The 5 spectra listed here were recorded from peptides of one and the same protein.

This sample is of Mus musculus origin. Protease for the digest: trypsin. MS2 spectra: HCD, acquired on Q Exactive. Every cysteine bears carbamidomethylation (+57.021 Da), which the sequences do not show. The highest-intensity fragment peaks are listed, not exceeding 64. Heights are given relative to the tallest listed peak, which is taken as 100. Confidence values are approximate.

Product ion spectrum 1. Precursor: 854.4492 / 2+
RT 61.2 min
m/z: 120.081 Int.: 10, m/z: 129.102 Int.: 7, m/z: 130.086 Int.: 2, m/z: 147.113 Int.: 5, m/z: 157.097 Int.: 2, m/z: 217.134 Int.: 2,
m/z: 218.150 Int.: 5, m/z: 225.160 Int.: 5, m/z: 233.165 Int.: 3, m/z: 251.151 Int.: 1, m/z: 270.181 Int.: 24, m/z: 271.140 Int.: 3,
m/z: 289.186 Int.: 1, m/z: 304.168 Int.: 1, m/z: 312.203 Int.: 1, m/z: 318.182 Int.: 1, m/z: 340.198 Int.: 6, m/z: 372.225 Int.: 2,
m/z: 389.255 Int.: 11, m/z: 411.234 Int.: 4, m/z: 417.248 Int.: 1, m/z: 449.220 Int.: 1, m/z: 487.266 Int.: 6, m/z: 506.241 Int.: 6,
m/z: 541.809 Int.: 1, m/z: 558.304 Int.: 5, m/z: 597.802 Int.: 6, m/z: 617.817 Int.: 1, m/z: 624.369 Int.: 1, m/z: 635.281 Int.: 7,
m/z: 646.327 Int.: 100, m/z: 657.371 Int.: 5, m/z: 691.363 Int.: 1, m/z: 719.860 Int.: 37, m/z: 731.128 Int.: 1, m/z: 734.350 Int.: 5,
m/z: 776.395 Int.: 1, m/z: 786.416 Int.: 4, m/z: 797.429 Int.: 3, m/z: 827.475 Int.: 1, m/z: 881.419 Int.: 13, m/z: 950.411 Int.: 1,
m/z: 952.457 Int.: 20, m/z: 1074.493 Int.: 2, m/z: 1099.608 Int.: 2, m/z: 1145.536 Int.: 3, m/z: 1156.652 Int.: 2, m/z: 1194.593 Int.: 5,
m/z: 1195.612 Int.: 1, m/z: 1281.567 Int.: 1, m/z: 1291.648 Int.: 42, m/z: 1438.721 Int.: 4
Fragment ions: F immonium (120.081), a2 (129.102), y1-NH3 (130.086), y1 (147.113), b2 (157.097), y2 (218.150), b3 (270.181), y3 (289.186), internal PK[GG]-CO (312.203), internal GIF (318.182), internal PK[GG] (340.198), a4 (389.255), internal PK[GG]A (411.234), b4 (417.248), y4 (449.220), internal FPK[GG] (487.266), y5 (506.241), internal FPK[GG]A (558.304), y10++ (597.802), y6 (635.281), y11++ (646.327), internal PK[GG]AFV (657.371), y12++ (719.860), y7 (734.350), internal PK[GG]AFVE (786.416), b7 (827.475), y8 (881.419), y9 (952.457), y10 (1194.593), y11 (1291.648), y12 (1438.721)
Match: VGIFPK[GG]AFVEGCAAK
Probability: 0.99

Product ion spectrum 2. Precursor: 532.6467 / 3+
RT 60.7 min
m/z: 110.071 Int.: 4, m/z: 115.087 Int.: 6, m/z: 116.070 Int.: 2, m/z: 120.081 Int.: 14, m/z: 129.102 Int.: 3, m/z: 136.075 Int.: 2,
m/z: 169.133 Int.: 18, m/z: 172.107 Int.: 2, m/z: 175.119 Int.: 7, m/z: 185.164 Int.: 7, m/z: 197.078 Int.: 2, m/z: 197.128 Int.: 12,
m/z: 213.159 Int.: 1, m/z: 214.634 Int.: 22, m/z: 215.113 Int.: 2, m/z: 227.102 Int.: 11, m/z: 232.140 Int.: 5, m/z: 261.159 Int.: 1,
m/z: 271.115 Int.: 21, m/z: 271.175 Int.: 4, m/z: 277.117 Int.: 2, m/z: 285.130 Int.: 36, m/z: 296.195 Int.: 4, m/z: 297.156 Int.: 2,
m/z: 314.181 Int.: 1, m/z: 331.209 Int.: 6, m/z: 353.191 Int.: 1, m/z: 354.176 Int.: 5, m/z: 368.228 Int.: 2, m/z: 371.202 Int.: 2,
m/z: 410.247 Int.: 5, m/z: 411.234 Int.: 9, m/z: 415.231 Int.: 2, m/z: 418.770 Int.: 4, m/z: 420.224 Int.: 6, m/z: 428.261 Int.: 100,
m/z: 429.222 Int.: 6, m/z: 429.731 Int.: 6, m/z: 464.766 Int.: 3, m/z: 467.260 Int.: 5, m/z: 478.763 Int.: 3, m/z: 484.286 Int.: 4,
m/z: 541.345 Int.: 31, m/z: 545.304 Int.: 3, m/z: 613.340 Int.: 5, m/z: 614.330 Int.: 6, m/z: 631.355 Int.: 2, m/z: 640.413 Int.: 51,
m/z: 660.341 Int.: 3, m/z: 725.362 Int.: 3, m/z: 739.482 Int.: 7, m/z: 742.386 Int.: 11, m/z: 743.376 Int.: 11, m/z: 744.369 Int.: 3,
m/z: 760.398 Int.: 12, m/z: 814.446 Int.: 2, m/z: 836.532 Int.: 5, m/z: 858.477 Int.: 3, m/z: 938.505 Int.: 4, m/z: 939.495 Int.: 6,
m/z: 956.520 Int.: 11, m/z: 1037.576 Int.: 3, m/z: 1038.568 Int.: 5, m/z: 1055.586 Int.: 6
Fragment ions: F immonium (120.081), internal PV-CO (169.133), y1 (175.119), internal VI-CO (185.164), internal PV (197.128), internal VI (213.159), y4++ (214.634), y2-NH3 (215.113), internal EP (227.102), y2 (232.140), internal LF (261.159), y5++ (271.175), internal FE (277.117), internal PVV (296.195), y3-NH3 (314.181), y3 (331.209), b2-H2O (353.191), b2-NH3 (354.176), b2 (371.202), y4-H2O (410.247), y4-NH3 (411.234), y8++ (418.770), b6-H2O++ (420.224), y4 (428.261), b3-NH3 (467.260), b7++ (478.763), b3 (484.286), y5 (541.345), b4-H2O (613.340), b4-NH3 (614.330), b4 (631.355), y6 (640.413), y7 (739.482), b5-H2O (742.386), b5-NH3 (743.376), b5 (760.398), y8 (836.532), b7-H2O (938.505), b7-NH3 (939.495), b7 (956.520), b8-H2O (1037.576), b8-NH3 (1038.568), b8 (1055.586)
Match: QK[GG]LFEPVVIPVGR
Probability: 0.99

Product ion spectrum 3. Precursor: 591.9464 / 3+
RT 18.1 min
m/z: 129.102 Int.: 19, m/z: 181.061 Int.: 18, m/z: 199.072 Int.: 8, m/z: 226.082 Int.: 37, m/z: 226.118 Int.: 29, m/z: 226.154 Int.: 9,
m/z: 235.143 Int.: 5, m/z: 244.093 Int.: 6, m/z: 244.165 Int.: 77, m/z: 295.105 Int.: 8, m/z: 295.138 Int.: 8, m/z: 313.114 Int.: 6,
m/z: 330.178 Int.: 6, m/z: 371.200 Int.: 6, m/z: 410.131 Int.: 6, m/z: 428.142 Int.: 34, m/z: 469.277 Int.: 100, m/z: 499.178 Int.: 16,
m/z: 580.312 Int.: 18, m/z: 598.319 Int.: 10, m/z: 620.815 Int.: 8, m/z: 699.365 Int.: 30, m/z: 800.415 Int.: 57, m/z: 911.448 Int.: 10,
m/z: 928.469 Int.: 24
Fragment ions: y1-H2O (129.102), b2-H2O (226.082), internal PQ (226.118), y2-H2O (226.154), y4++ (235.143), b2 (244.093), y2 (244.165), b3-H2O (313.114), internal SK[GG] (330.178), internal K[GG]Q (371.200), b4-H2O (428.142), y4 (469.277), b5-H2O (499.178), y5-H2O (580.312), y5 (598.319), y10-NH3++ (620.815), y6 (699.365), y7 (800.415), y8-NH3 (911.448), y8 (928.469)
Match: ENSDASK[GG]QTTEPQPK
Probability: 0.99

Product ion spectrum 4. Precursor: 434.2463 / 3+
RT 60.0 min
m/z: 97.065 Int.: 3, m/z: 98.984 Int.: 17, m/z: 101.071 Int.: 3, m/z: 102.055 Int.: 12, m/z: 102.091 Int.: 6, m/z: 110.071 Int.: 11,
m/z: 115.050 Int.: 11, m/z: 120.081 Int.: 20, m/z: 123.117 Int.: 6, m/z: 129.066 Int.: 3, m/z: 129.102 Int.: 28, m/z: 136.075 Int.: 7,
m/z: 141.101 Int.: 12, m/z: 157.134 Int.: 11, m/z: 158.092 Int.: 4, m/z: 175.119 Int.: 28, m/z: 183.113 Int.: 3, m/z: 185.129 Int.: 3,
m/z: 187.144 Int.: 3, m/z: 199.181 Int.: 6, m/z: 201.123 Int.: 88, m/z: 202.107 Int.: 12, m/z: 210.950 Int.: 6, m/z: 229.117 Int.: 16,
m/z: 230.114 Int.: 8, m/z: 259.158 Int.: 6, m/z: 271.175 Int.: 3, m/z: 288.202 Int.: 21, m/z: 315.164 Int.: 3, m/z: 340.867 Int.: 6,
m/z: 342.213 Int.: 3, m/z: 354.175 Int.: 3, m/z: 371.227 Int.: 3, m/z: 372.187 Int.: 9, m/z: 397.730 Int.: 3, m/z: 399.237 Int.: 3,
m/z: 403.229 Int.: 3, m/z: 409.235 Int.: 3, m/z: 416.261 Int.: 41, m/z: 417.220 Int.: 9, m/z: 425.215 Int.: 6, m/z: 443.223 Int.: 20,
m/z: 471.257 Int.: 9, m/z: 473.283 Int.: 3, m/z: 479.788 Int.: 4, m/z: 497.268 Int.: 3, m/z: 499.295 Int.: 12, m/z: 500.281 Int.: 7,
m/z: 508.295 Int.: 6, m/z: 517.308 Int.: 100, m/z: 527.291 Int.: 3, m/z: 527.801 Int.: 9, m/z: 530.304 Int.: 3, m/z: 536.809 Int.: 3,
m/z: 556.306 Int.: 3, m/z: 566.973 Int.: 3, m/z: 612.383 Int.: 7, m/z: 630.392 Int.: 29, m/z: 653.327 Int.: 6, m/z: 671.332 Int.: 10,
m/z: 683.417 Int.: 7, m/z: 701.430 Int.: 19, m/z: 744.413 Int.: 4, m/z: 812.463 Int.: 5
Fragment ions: Q immonium (101.071), E immonium (102.055), internal AL-CO (157.134), y1-NH3 (158.092), y1 (175.119), internal AL (185.129), a2 (201.123), b2 (229.117), internal TQ (230.114), y4++ (259.158), y2-NH3 (271.175), y2 (288.202), y6-H2O++ (342.213), internal K[GG]E-H2O (354.175), internal K[GG]E (372.187), y3-NH3 (399.237), y3 (416.261), internal K[GG]EA-H2O (425.215), internal K[GG]EA (443.223), b3 (471.257), y4-H2O (499.295), y4-NH3 (500.281), y4 (517.308), y8-H2O++ (527.801), y8++ (536.809), internal LK[GG]EA (556.306), y5-H2O (612.383), y5 (630.392), b5-H2O (653.327), b5 (671.332), y6-H2O (683.417), y6 (701.430), y7-H2O (812.463)
Match: DLK[GG]EALTQLR
Probability: 0.99

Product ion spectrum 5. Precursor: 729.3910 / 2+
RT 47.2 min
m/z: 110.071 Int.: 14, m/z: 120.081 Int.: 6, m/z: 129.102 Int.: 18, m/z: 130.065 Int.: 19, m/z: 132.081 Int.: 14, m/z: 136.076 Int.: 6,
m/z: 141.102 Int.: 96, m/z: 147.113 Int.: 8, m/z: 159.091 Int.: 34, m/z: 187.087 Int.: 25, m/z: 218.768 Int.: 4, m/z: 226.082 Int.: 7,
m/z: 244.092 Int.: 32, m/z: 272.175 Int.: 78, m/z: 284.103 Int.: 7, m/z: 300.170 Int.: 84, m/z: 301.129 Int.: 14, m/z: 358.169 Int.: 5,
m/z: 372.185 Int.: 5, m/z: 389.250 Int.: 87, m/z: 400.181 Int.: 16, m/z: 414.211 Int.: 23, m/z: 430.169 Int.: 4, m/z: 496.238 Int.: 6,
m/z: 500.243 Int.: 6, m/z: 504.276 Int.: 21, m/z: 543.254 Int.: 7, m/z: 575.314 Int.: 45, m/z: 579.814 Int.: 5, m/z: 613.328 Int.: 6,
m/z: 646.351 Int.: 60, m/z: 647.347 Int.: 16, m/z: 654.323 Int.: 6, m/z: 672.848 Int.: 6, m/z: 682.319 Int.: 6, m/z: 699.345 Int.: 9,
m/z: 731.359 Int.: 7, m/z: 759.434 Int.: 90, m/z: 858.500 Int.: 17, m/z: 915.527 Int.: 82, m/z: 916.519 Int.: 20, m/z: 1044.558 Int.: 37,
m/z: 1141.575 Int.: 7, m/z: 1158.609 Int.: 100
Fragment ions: y1-H2O (129.102), y1 (147.113), W immonium (159.091), internal NE-H2O (226.082), internal NE (244.092), a2 (272.175), b2 (300.170), internal WN (301.129), internal DK[GG] (358.169), y2 (389.250), internal NEGV (400.181), b3 (414.211), internal WNE (430.169), internal AADK[GG] (500.243), y3 (504.276), b4 (543.254), y4 (575.314), y10++ (579.814), y5 (646.351), y11++ (672.848), b6-NH3 (682.319), b6 (699.345), y6 (759.434), y7 (858.500), y8 (915.527), y9 (1044.558), y10-NH3 (1141.575), y10 (1158.609)
Match: LWNEGVLAADK[GG]K
Probability: 0.99

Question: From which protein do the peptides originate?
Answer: Neutrophil cytosol factor 2 (Ncf2, O70145).

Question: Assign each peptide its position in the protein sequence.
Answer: LWNEGVLAADKK (9-20), DLKEALTQLR (93-102), QKLFEPVVIPVGR (169-181), ENSDASKQTTEPQPK (442-456), VGIFPKAFVEGCAAK (502-516).

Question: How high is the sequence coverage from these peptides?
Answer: 65 of 525 residues, which is 12%.